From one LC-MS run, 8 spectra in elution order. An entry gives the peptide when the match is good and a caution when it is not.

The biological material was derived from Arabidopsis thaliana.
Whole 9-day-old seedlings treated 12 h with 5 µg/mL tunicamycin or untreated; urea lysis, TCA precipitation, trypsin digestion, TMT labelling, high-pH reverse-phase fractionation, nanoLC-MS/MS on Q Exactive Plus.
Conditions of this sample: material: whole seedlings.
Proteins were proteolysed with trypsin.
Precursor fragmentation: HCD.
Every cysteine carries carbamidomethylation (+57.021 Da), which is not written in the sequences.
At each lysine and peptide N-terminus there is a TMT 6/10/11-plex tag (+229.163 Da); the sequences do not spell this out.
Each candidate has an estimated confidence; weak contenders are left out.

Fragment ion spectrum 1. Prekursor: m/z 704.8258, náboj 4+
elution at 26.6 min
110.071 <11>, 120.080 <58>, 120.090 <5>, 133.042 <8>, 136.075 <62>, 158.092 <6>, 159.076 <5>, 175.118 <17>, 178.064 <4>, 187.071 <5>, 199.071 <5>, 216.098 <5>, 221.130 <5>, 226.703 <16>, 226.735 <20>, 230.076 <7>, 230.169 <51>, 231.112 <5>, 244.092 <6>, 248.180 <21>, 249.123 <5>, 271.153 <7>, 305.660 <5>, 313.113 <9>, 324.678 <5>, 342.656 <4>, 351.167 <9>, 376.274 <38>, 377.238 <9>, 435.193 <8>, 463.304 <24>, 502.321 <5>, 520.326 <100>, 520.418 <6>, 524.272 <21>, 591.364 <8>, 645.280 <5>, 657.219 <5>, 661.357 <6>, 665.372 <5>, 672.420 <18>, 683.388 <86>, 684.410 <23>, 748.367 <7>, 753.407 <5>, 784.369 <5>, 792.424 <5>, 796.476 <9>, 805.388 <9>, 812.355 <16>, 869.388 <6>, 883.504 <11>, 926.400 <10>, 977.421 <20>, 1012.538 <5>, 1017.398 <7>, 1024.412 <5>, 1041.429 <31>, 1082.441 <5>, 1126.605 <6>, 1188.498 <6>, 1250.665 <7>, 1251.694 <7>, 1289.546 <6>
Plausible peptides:
- FM[Oxidation]CQGGDFTAGN[Deamidated]GTGGESIYGSK [85%]
Matched peaks:
- y1, 376.274
- y2, 463.304
- y3, 520.326
- y4, 683.388
- y5, 796.476
- y6, 883.504
- y7, 1012.538
- y9, 1126.605
- b1, 377.238
- b2, 524.272
- b4, 812.355
- b5, 869.388
- b6, 926.400
- b7, 1041.429
- b8, 1188.498
- b9, 1289.546
- y3-18, 502.321
- y4-18, 665.372
- b4-64, 748.367
- b5-64, 805.388
- b7-64, 977.421
- b7-17, 1024.412
- a4, 784.369
- int GT, 159.076
- int GE, 187.071
- int GTG, 216.098
- int FT-28, 221.130
- int GGD, 230.076
- int FT-18, 231.112
- int AGN[Deamidated], 244.092
- int FT, 249.123
- imm. F, 120.080
- imm. C(cam), 133.042
- imm. Y, 136.075
- whole tag, 230.169

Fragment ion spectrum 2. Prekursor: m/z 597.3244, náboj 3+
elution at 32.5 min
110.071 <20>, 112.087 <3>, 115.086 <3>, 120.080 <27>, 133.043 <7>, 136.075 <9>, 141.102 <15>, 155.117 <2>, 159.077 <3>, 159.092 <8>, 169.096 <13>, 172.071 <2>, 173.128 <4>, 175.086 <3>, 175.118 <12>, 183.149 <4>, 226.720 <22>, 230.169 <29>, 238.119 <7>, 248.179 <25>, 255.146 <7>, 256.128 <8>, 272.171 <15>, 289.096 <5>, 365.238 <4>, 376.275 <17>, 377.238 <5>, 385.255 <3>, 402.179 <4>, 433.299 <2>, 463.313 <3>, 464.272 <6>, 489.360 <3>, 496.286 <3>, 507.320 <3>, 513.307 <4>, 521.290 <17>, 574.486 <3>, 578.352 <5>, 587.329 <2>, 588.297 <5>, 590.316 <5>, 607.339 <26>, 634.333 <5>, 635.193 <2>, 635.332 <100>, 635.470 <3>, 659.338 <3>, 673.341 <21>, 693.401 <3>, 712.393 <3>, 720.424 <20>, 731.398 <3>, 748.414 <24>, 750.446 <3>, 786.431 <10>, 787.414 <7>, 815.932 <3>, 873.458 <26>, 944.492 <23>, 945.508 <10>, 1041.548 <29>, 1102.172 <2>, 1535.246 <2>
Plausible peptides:
- FSGNIPASICQLPR picked at isotope +1 [99%]
Matched peaks:
- y1, 175.118
- y2, 272.171
- y3, 385.255
- y4, 513.307
- y5, 673.341
- y6, 786.431
- y7, 873.458
- y8, 944.492
- y9, 1041.548
- b1, 377.238
- b2, 464.272
- b3, 521.290
- b4, 635.332
- b5, 748.414
- y2-17, 255.146
- y4-17, 496.286
- b5-17, 731.398
- a4, 607.339
- a5, 720.424
- int PA-28, 141.102
- int AS, 159.077
- int PA, 169.096
- int GN, 172.071
- int PAS-18, 238.119
- int PAS, 256.128
- int CQ, 289.096
- int ICQ, 402.179
- imm. R-17, 112.087
- imm. F, 120.080
- imm. C(cam), 133.043
- whole tag, 230.169
- y8 iso1, 945.508

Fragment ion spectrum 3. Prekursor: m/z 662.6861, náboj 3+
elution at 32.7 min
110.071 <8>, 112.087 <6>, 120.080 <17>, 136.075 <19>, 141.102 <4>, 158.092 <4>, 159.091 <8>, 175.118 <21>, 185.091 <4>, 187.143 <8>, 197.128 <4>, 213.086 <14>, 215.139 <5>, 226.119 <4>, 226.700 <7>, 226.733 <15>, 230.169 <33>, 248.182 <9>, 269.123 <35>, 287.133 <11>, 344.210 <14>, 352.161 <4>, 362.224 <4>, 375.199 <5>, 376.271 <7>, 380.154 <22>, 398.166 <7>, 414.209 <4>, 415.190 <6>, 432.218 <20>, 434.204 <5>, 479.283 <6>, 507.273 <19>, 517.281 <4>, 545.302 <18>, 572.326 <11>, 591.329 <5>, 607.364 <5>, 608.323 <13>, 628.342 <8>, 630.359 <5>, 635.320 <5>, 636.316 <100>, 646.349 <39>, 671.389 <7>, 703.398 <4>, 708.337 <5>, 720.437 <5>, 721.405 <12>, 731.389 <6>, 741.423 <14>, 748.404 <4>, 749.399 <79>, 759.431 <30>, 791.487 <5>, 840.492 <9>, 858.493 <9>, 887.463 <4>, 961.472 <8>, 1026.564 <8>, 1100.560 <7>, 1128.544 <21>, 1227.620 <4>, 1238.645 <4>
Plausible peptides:
- NYELPD[Dehydrated]GQVITIGAER [75%]
Matched peaks:
- y1, 175.118
- y3, 375.199
- y4, 432.218
- y5, 545.302
- y6, 646.349
- y7, 759.431
- y8, 858.493
- b1, 344.210
- b2, 507.273
- b3, 636.316
- b4, 749.399
- b8, 1128.544
- b9, 1227.620
- y1-17, 158.092
- y2-17, 287.133
- y4-18, 414.209
- y4-17, 415.190
- y6-18, 628.342
- y7-18, 741.423
- y8-18, 840.492
- b4-18, 731.389
- a2, 479.283
- a3, 608.323
- a4, 721.405
- a8, 1100.560
- int IT-28, 187.143
- int IT-18, 197.128
- int IT, 215.139
- int PD[Dehydrated]GQ, 380.154
- imm. R-17, 112.087
- imm. Y, 136.075
- whole tag, 230.169

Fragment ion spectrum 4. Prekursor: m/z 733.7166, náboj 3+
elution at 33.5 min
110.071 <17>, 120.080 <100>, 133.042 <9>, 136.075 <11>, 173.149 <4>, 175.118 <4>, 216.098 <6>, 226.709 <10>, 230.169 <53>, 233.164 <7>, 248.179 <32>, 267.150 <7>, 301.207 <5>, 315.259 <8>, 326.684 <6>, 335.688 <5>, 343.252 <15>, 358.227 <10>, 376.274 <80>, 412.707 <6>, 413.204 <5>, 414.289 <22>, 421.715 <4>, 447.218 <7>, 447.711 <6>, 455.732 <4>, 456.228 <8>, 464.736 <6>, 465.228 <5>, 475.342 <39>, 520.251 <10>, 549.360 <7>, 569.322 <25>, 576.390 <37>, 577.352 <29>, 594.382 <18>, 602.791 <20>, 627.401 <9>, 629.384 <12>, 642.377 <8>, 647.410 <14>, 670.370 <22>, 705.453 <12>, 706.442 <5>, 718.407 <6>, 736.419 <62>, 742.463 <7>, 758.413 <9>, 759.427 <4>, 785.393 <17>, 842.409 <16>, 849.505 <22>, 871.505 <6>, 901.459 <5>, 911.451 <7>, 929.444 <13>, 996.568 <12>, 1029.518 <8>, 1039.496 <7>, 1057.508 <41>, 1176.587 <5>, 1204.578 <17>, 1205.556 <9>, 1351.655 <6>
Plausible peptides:
- AGPNTNGSQFFICTVK [90%]
Matched peaks:
- y1, 376.274
- y2, 475.342
- y3, 576.390
- y4, 736.419
- y5, 849.505
- y6, 996.568
- b1, 301.207
- b2, 358.227
- b4, 569.322
- b5, 670.370
- y4-18, 718.407
- b9-17, 1039.496
- a5, 642.377
- int NT, 216.098
- imm. F, 120.080
- imm. C(cam), 133.042
- whole tag, 230.169

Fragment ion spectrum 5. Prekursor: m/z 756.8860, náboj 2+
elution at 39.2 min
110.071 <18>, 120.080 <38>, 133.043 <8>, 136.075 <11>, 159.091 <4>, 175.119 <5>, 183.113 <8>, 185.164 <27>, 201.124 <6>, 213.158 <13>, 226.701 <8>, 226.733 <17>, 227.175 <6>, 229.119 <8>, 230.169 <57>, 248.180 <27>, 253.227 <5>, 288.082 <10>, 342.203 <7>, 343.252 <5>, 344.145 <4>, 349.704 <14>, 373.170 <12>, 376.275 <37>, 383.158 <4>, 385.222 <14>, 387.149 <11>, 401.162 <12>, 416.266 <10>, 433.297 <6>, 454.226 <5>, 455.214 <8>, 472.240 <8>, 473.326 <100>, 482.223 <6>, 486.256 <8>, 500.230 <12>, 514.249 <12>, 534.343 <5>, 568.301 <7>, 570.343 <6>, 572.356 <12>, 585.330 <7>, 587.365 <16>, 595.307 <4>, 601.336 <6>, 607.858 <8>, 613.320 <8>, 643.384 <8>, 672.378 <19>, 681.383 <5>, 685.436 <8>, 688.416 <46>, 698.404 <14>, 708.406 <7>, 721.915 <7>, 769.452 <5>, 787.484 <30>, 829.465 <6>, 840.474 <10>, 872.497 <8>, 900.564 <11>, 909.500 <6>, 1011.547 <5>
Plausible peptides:
- SVPANAACFLAY [80%]
Matched peaks:
- b2, 416.266
- b5, 698.404
- b6, 769.452
- b7, 840.474
- b5-17, 681.383
- imm. F, 120.080
- imm. C(cam), 133.043
- imm. Y, 136.075
- whole tag, 230.169

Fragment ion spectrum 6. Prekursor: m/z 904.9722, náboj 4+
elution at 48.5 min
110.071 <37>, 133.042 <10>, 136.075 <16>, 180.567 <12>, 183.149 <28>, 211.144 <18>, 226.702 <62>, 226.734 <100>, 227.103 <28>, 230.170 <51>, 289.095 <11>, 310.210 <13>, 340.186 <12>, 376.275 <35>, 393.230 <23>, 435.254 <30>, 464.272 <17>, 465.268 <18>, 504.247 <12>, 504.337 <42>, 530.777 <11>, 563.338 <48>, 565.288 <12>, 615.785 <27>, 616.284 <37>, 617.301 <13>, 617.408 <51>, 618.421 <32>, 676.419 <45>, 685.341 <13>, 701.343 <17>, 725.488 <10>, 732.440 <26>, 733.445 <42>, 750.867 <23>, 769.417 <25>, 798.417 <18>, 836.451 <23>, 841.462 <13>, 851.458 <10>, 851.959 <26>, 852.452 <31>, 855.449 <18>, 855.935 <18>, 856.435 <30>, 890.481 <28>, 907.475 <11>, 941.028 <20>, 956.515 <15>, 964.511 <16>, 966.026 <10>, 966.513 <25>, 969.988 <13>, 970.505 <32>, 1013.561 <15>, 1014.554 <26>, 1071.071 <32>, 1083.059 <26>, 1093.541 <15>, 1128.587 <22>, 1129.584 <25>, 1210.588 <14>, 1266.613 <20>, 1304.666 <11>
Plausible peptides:
- YAVICQENGLVPIVEPEILVDGSHDIEK + a sodium ion in place of a proton (+21.982 Da) (site open) [90%]
Matched peaks:
- y1, 376.275
- y3, 618.421
- y4, 733.445
- y7, 1014.554
- y8, 1129.584
- y8(2+), 565.288
- y13(2+), 851.959
- y15(2+), 966.026
- y17(2+), 1071.071
- b1, 393.230
- b2, 464.272
- b3, 563.338
- b4, 676.419
- b5, 836.451
- b6, 964.511
- b7, 1093.541
- y5-18, 852.452
- y9-18, 1210.588
- y14-18(2+), 907.475
- y16-18(2+), 1013.561
- int LVP, 310.210
- imm. H, 110.071
- imm. C(cam), 133.042
- imm. Y, 136.075
- whole tag, 230.170

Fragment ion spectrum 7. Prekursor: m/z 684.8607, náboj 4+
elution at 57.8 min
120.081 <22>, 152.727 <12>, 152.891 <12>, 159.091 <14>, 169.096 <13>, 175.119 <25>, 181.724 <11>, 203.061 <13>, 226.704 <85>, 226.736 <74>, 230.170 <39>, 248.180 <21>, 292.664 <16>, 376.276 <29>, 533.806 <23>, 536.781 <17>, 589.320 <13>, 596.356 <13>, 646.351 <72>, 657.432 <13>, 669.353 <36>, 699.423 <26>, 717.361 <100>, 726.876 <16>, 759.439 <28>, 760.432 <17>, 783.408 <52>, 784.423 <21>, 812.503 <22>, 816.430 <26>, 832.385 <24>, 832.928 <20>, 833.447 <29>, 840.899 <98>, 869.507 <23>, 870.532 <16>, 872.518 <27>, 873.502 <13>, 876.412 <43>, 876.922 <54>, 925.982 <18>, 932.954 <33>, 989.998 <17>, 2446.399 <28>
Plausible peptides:
- AEATDVANAVLDGSDAILLGAETLR with a sodium ion in place of a proton (+21.982 Da) (unlocalised) [40%]
Matched peaks:
- y1, 175.119
- y6, 646.351
- y7, 759.439
- y8, 872.518
- y13(2+), 669.353
- y14(2+), 726.876
- y15(2+), 783.408
- b5, 717.361
- b6, 816.430
- whole tag, 230.170
- y7 iso1, 760.432

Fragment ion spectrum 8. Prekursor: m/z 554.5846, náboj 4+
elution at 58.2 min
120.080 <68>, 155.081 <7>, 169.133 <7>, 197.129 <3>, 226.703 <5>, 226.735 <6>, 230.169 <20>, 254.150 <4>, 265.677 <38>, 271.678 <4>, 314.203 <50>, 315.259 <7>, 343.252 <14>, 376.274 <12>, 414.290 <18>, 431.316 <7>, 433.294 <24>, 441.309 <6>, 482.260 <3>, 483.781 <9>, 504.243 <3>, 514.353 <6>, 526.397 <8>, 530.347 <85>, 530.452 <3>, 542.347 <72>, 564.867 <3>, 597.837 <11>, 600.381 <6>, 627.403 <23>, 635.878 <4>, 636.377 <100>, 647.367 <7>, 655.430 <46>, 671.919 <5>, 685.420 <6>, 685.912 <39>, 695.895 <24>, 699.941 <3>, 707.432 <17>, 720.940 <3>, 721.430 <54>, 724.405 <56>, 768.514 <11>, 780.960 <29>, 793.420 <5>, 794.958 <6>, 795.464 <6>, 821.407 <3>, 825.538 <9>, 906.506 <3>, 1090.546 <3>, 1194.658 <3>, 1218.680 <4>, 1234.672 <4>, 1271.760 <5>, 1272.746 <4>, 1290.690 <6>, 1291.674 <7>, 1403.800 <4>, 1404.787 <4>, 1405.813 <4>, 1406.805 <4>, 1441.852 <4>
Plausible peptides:
- IAQIIGPVLDVAFPPGK + a sodium ion in place of a proton (+21.982 Da) (site open) [90%]
Matched peaks:
- y1, 376.274
- y2, 433.294
- y3, 530.347
- y3(2+), 265.677
- y4, 627.403
- y4(2+), 314.203
- y9, 1194.658
- y9(2+), 597.837
- y10(2+), 647.367
- y11(2+), 695.895
- y12(2+), 724.405
- b1, 343.252
- b2, 414.290
- b3, 542.347
- b4, 655.430
- b5, 768.514
- b6, 825.538
- b12, 1441.852
- a1, 315.259
- a3, 514.353
- int GP, 155.081
- int PV-28, 169.133
- int PV, 197.129
- int GPV, 254.150
- imm. F, 120.080
- whole tag, 230.169